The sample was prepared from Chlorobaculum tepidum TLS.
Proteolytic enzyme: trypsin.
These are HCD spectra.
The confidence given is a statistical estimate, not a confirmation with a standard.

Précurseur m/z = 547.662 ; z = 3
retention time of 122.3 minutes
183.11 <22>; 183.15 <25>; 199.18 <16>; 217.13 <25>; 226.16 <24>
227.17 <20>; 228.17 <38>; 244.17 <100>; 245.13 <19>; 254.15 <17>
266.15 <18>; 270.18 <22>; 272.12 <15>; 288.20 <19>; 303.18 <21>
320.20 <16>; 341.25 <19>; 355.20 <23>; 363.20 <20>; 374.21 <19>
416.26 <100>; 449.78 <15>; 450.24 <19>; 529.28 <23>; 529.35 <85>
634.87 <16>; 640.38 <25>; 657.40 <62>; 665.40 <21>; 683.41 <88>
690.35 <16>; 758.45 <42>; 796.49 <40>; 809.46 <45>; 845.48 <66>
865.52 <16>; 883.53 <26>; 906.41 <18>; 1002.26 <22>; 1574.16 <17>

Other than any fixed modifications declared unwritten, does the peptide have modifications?
No modification to report.

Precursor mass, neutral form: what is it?
Using (m/z − 1.00728) × 3, the mass is 1639.964 Da.

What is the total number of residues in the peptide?
15 residues long.

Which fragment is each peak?
int. IL-CO = 199.18, int. KP = 226.16, int. IL = 227.17, int. PSS = 272.12, y2 = 303.18, y3 = 416.26, y4 = 529.35, y5-NH3 = 640.38, y5 = 657.40, b7-H2O = 665.40, b7 = 683.41, y6 = 758.45, b8 = 796.49, y7 = 845.48, b9-H2O = 865.52, b9 = 883.53

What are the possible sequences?
- LGLKPSSISTQILQR - high, 99%

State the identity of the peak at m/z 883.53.
Peak at m/z 883.53, assigned b9: the first 9 residues (LGLKPSSIS), charge 1+.

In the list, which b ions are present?
b7, b8 and b9.

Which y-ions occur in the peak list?
y2, y3, y4, y5, y6 and y7.

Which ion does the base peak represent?
You are looking at y3 at m/z 416.26, which corresponds to the last 3 residues (LQR), charge 1+.